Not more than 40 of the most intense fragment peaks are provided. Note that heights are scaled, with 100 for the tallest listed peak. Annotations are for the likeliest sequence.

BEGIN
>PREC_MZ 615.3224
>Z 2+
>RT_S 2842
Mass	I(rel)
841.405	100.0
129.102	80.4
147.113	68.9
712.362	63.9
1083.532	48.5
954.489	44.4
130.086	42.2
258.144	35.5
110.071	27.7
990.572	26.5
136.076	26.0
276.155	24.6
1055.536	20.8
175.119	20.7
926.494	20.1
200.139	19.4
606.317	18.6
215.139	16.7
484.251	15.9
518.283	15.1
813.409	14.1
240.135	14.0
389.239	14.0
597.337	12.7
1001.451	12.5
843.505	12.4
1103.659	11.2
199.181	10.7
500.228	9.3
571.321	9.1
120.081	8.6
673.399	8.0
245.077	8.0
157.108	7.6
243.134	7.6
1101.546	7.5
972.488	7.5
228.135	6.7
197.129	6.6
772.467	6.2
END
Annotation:
147.11 y1
276.16 y2
389.24 y3
518.28 y4
972.49 y8
484.25 b4
597.34 b5
712.36 b6
841.41 b7
954.49 b8
1083.53 b9
129.10 y1-H2O
130.09 y1-NH3
258.14 y2-H2O
813.41 a7
926.49 a8
1055.54 a9
606.32 p-H2O²⁺
215.14 internal-Q(+0.98)L-CO
243.13 internal-Q(+0.98)L
245.08 internal-DE
Best hit: RTPQ(+0.98)LDELEK
Certainty: near certain
Chemical formula: C52H88N14O20
Error: +0.3 ppm
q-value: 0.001
Residues whose order the peaks leave open: R1-T2, P3-Q4

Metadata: Protease: trypsin. Tandem mass spectra were obtained on Orbitrap Exploris 480 by means of HCD fragmentation.